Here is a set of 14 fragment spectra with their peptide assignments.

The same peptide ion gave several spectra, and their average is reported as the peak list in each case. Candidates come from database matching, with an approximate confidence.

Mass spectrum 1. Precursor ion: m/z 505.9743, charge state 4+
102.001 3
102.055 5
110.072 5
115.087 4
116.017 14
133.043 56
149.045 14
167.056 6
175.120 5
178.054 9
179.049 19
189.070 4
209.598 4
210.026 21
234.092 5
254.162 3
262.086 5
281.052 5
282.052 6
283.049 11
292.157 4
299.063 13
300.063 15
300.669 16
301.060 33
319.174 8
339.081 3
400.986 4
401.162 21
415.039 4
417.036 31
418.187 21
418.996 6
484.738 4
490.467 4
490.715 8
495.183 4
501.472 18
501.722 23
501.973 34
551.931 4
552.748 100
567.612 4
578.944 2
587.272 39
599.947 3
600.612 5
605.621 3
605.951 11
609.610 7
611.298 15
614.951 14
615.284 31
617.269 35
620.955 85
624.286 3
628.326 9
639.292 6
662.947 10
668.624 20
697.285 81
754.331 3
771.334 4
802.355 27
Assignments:
  102.06 imm. E
  133.04 a1
  179.05 y1
  209.60 b3^2
  234.09 a2
  254.16 internal RP
  262.09 b2
  339.08 y2
  401.16 b3-17
  418.19 b3
  501.47 parent-18^4
  501.72 parent-17^4
  501.97 parent-17^4 M+1
  552.75 y8^2
  587.27 y13^3
  611.30 b5-17
  614.95 b14^3
  617.27 y9^2
  620.96 y14^3
  628.33 b5
  697.29 y10^2
  771.33 b6-17
  802.36 y12^2
Top candidate: C[Carbamidomethyl]TRPIC[Carbamidomethyl]EPC[Carbamidomethyl]RRPVC[Carbamidomethyl]C[Carbamidomethyl] [secure]
Elemental formula: C78H133N29O24S5
Monoisotopic mass: 2019.8682 Da
Explained intensity: 63%
Residues whose order the peaks leave open: P4-I5, P8-V13

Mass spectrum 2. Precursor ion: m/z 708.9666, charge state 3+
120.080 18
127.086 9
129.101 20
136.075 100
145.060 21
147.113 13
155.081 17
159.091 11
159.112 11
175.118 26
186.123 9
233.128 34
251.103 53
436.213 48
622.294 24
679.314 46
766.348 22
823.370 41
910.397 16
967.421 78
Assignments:
  127.09 internal GP-28
  136.08 imm. Y
  145.06 b2
  155.08 internal GP
  159.09 imm. W
  175.12 y1
  251.10 internal SY
  436.21 y4
  622.29 y5
  679.31 y6
  766.35 y7
  823.37 y8
  910.40 y9
  967.42 y10
Top candidate: SGSGQSSSYGPYGSGSGWSSSR [probable]
Elemental formula: C87H125N27O36
Monoisotopic mass: 2123.8781 Da
Explained intensity: 83%
Taxon: Homo sapiens
Residues whose order the peaks leave open: S1-G2, S3-Y12

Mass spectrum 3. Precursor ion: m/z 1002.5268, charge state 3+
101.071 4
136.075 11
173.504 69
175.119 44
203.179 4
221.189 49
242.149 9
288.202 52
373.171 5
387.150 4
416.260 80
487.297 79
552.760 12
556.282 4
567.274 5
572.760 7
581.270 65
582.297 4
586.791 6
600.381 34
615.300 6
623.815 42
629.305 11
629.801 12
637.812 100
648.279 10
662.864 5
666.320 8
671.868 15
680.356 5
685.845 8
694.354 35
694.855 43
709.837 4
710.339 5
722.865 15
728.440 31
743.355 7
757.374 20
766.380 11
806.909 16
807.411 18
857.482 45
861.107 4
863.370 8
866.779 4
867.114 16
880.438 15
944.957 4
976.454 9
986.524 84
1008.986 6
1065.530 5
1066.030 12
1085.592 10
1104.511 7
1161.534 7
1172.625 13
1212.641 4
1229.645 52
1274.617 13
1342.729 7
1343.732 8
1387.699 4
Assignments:
  101.07 imm. Q
  136.08 imm. Y
  175.12 y1
  242.15 internal QL
  288.20 y2
  373.17 internal GSVE
  387.15 internal EEQ
  416.26 y3
  487.30 y4
  600.38 y5
  662.86 y12-18^2
  671.87 y12^2
  728.44 y6
  857.48 y7
  986.52 y8
  1085.59 y9
  1172.63 y10
  1229.65 y11
  1342.73 y12
  1343.73 y12 M+1
Top candidate: KGRYC[Carbamidomethyl]MQLSQIQGLIGSVEEQLAQLR [probable]
Elemental formula: C128H217N39O40S2
Monoisotopic mass: 3004.5586 Da
Explained intensity: 45%
Taxon: Homo sapiens
Residues whose order the peaks leave open: K1-L14

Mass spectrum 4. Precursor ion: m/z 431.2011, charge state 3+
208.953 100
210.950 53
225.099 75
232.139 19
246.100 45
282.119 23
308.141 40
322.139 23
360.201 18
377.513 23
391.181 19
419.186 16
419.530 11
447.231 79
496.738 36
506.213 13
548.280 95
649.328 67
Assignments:
  225.10 internal SH
  232.14 y2
  282.12 b3
  322.14 b6^2
  360.20 y3
  391.18 a4
  419.19 b4
  447.23 y4
  496.74 y9-18^2
  506.21 b5
  548.28 y5
  649.33 y6
Top candidate: GSHHSHTTSQGR [secure]
Elemental formula: C50H78N22O19
Monoisotopic mass: 1290.5814 Da
Explained intensity: 64%
Taxon: Homo sapiens
Residues whose order the peaks leave open: G1-H3, G11-R12

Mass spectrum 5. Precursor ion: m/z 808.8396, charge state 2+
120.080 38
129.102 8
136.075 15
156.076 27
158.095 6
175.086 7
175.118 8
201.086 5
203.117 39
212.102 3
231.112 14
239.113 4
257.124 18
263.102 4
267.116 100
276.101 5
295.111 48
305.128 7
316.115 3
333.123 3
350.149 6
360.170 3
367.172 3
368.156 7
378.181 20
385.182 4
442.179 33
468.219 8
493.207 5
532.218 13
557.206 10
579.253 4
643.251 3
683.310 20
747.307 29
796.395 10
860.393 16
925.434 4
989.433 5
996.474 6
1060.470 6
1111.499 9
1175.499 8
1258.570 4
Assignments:
  120.08 imm. F
  156.08 y1
  201.09 internal AE
  231.11 b2-64
  239.11 y2-18
  257.12 y2
  263.10 internal FD
  267.12 a2
  276.10 internal QM[Oxidation]
  295.11 b2
  316.12 internal DAE
  367.17 y3-18
  368.16 y3-17
  378.18 b3-64
  385.18 y3
  442.18 b3
  468.22 y4-64
  493.21 b4-64
  532.22 y4
  557.21 b4
  579.25 y10-18^2
  643.25 y5-17
  683.31 y6-64
  747.31 y6
  796.40 y7-64
  860.39 y7
  925.43 y8-64
  989.43 y8
  996.47 y9-64
  1060.47 y9
  1111.50 y10-64
  1175.50 y10
  1258.57 y11-64
Top candidate: M[Oxidation]FFDAELSQM[Oxidation]QTH [secure]
Elemental formula: C69H101N17O24S2
Monoisotopic mass: 1615.6647 Da
Explained intensity: 82%
Taxon: Homo sapiens
Residues whose order the peaks leave open: M1-F2, S8-Q9

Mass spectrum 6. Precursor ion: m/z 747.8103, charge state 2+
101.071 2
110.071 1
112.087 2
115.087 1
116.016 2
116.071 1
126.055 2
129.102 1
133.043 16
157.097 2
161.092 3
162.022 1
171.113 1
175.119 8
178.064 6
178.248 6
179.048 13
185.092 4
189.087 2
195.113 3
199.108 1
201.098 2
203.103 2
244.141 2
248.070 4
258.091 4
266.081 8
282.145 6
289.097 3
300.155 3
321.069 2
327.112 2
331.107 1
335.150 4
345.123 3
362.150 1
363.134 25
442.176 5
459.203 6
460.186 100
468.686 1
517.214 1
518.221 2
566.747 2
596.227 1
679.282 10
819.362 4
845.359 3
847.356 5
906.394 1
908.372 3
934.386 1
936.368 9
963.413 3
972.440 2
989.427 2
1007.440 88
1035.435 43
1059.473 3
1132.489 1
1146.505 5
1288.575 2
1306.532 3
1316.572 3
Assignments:
  112.09 imm. R-17
  133.04 imm. C(cam)
  157.10 internal PS-28
  161.09 a2
  179.05 y1
  185.09 internal PS
  189.09 b2
  195.11 internal PP
  244.14 internal SR
  248.07 y2-18
  258.09 internal PC[Carbamidomethyl]
  266.08 y2
  282.15 internal PPS
  331.11 b3-18
  345.12 y3-18
  363.13 y3
  442.18 y4-18
  460.19 y4
  468.69 b8^2
  518.22 b9^2
  566.75 b10^2
  679.28 b6
  908.37 a8
  936.37 b8
  972.44 y8
  1007.44 a9
  1035.44 b9
  1059.47 y9
  1132.49 b10
  1146.51 y10
  1288.58 a12
  1306.53 y11
  1316.57 b12
Top candidate: TSC[Carbamidomethyl]SSRPC[Carbamidomethyl]VPPSC[Carbamidomethyl] [secure]
Elemental formula: C57H95N19O22S3
Monoisotopic mass: 1493.6061 Da
Explained intensity: 83%
Residues whose order the peaks leave open: T1-S2, P7-C8

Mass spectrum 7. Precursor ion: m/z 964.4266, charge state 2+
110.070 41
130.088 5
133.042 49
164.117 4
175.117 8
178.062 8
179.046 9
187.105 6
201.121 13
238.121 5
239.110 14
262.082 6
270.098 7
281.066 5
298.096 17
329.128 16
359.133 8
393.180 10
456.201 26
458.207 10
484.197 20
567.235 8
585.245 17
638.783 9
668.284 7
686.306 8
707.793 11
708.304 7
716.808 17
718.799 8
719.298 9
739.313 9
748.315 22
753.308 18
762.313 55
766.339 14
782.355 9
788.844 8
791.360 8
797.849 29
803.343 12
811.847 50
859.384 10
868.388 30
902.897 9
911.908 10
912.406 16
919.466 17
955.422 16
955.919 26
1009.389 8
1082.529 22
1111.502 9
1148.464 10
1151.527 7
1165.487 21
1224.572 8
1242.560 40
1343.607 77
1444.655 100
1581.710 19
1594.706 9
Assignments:
  110.07 imm. H
  133.04 imm. C(cam)
  187.11 b2
  201.12 internal IS
  239.11 internal HT
  262.08 internal TC[Carbamidomethyl]
  270.10 internal C[Carbamidomethyl]H-28
  298.10 internal C[Carbamidomethyl]H
  329.13 b3-18
  359.13 internal PTC[Carbamidomethyl]
  456.20 a4
  458.21 internal PTC[Carbamidomethyl]V
  484.20 b4
  567.24 b5-18
  585.25 b5
  668.28 b6-18
  753.31 b12-18^2
  762.31 b12^2
  782.36 y13-18^2
  791.36 y13^2
  811.85 b13^2
  859.38 b14-18^2
  868.39 b14^2
  902.90 b15-18^2
  911.91 b15^2
  912.41 b15^2 M+1
  919.47 y8
  955.42 parent-18^2
  955.92 parent-17^2
  1009.39 b8
  1082.53 y9
  1148.46 b9-17
  1165.49 b9
  1242.56 y10
  1343.61 y11
  1444.66 y12
  1581.71 y13
Top candidate: VSC[Carbamidomethyl]HTTC[Carbamidomethyl]YRPTC[Carbamidomethyl]VISS [secure]
Elemental formula: C78H126N24O27S3
Monoisotopic mass: 1926.8386 Da
Explained intensity: 77%
Residues whose order the peaks leave open: V1-S2, P10-C12

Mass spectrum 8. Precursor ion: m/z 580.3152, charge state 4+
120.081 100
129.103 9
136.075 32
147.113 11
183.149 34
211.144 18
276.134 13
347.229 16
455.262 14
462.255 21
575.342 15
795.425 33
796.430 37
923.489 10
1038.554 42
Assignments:
  120.08 imm. F
  129.10 y1-18
  136.08 imm. Y
  147.11 y1
  183.15 internal PI-28
  211.14 internal PI
  276.13 internal FQ
  347.23 y3
  455.26 b8^2
  462.26 y4
  575.34 y5
  795.43 y7
  796.43 b7
  923.49 y8
  1038.55 b9
Top candidate: VDTRPINLEPIFQGYIDSLK [probable]
Elemental formula: C106H168N26O32
Monoisotopic mass: 2317.2318 Da
Explained intensity: 100%
Residues whose order the peaks leave open: V1-N7, P10-F12, G14-Y15, S18-L19

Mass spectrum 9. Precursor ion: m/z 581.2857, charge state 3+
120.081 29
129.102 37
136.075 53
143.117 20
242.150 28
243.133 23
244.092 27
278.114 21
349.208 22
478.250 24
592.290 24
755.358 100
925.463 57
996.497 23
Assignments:
  129.10 y1-18
  136.08 imm. Y
  242.15 b2
  244.09 internal NE
  278.11 internal YN
  349.21 y3
  478.25 y4
  592.29 y5
  755.36 y6
  925.46 y8
  996.50 y9
Top candidate: LQGSSC[Carbamidomethyl]IAGIYNETTK [probable]
Elemental formula: C73H120N20O27S
Monoisotopic mass: 1740.8352 Da
Explained intensity: 85%
Taxon: Homo sapiens
Residues whose order the peaks leave open: L1-Q2, G3-I7, G9-I10, T14-K16

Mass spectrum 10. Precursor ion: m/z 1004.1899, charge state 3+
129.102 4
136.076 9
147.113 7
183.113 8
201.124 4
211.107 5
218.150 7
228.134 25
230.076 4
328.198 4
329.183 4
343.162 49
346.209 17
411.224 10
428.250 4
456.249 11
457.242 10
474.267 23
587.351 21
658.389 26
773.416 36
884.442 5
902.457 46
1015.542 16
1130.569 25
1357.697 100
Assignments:
  129.10 y1-18
  147.11 y1
  201.12 y2-17
  218.15 y2
  228.13 internal LN
  230.08 internal ND
  328.20 y3-18
  329.18 y3-17
  343.16 internal LND
  346.21 y3
  428.25 internal ALKD
  456.25 internal LNDL
  457.24 y4-17
  474.27 y4
  587.35 y5
  658.39 y6
  773.42 y7
  884.44 y8-18
  902.46 y8
  1015.54 y9
  1130.57 y10
  1357.70 y12
Top candidate: AEQRGENALKDAKNKLNDLEDALQQAK [probable]
Elemental formula: C125H212N40O46
Monoisotopic mass: 3009.5479 Da
Explained intensity: 93%
Taxon: Homo sapiens
Residues whose order the peaks leave open: A1-K15, L16-N17

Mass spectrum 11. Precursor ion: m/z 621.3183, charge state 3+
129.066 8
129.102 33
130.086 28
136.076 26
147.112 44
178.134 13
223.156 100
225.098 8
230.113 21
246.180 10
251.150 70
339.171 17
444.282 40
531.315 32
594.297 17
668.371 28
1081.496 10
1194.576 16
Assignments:
  129.10 y1-18
  130.09 y1-17
  147.11 y1
  223.16 a2
  225.10 internal HS
  230.11 internal TQ
  246.18 y2
  251.15 b2
  339.17 b6-18^2
  444.28 y4
  531.32 y5
  594.30 b5
  668.37 y6
  1081.50 b9
  1194.58 b10
Top candidate: HITQNTEQELHSPTVK [secure]
Elemental formula: C79H128N24O28
Monoisotopic mass: 1860.9330 Da
Explained intensity: 91%
Taxon: Homo sapiens
Residues whose order the peaks leave open: H1-I2, T3-N5, T6-E9, P13-T14

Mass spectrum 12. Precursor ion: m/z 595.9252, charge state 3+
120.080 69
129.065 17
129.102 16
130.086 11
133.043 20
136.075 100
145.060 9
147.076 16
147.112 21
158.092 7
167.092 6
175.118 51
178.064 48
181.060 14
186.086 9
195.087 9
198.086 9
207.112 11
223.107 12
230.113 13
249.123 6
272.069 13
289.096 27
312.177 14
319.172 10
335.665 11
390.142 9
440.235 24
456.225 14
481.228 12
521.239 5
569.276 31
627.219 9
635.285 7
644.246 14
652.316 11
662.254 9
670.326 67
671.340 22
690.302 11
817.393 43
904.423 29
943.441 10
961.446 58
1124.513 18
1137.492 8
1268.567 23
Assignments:
  120.08 imm. F
  133.04 a1
  136.08 imm. Y
  145.06 internal GS
  158.09 y1-17
  175.12 y1
  186.09 internal QG
  230.11 internal QT
  249.12 internal FT
  272.07 b2-17
  289.10 b2
  312.18 y2
  335.67 y5^2
  390.14 b3
  440.24 y3
  481.23 y8^2
  569.28 y4
  644.25 b6-18
  652.32 y5-18
  662.25 b6
  670.33 y5
  671.34 y5 M+1
  690.30 y12-17^2
  817.39 y6
  904.42 y7
  943.44 y8-18
  961.45 y8
  1124.51 y9
  1268.57 y11
Top candidate: C[Carbamidomethyl]QTQGSYGSFTEQHR [secure]
Elemental formula: C73H108N24O27S
Monoisotopic mass: 1784.7536 Da
Explained intensity: 75%
Taxon: Homo sapiens
Residues whose order the peaks leave open: C1-Q2, G5-S6

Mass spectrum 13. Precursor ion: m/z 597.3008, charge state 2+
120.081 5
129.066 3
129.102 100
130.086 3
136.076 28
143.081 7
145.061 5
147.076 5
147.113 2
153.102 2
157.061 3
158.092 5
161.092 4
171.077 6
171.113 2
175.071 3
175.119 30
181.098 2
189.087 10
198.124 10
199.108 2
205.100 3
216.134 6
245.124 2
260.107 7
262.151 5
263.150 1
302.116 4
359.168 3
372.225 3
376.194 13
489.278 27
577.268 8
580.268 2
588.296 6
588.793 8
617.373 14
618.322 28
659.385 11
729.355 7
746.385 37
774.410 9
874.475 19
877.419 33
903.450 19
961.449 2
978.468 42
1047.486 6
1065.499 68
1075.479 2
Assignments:
  158.09 y1-17
  161.09 internal ST-28
  171.08 internal ST-18
  175.12 y1
  189.09 internal ST
  198.12 b2-18
  199.11 b2-17
  216.13 b2
  245.12 y2-17
  260.11 internal MQ
  262.15 y2
  263.15 y2 M+1
  359.17 y3-17
  376.19 y3
  489.28 y4
  588.30 parent-18^2
  588.79 parent-17^2
  618.32 y5
  729.36 y6-17
  746.39 y6
  877.42 y7
  961.45 y8-17
  978.47 y8
  1047.49 y9-18
  1065.50 y9
Top candidate: KSTMQELNSR [secure]
Elemental formula: C47H84N16O18S
Monoisotopic mass: 1192.5870 Da
Explained intensity: 58%
Taxon: Homo sapiens
Residues whose order the peaks leave open: none

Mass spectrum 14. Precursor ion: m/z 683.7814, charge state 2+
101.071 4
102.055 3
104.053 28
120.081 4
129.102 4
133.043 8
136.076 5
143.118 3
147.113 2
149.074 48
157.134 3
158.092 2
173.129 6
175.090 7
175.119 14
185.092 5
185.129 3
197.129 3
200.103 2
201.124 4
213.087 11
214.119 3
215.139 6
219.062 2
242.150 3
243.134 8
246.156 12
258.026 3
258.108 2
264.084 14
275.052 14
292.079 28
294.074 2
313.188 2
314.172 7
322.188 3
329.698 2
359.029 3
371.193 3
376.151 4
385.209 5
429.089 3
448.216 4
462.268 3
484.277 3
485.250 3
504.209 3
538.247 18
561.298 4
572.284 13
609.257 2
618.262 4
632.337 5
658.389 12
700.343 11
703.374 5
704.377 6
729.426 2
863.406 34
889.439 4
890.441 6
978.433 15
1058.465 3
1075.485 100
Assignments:
  101.07 imm. Q
  104.05 imm. M
  120.08 imm. F
  133.04 imm. C(cam)
  136.08 imm. Y
  158.09 y1-17
  175.12 y1
  185.09 internal PD-28
  213.09 internal PD
  264.08 a2
  292.08 b2
  322.19 y2
  376.15 internal PDY
  485.25 y3
  504.21 internal PDYQ
  538.25 y8^2
  572.28 y4
  609.26 y9-18^2
  618.26 y9^2
  700.34 y5
  863.41 y6
  978.43 y7
  1058.47 y8-17
  1075.49 y8
Top candidate: MC[Carbamidomethyl]PDYQSYFR [secure]
Elemental formula: C60H83N15O18S2
Monoisotopic mass: 1365.5482 Da
Explained intensity: 60%
Taxon: Homo sapiens
Residues whose order the peaks leave open: none

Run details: The specimen is from Homo sapiens. These are HCD spectra.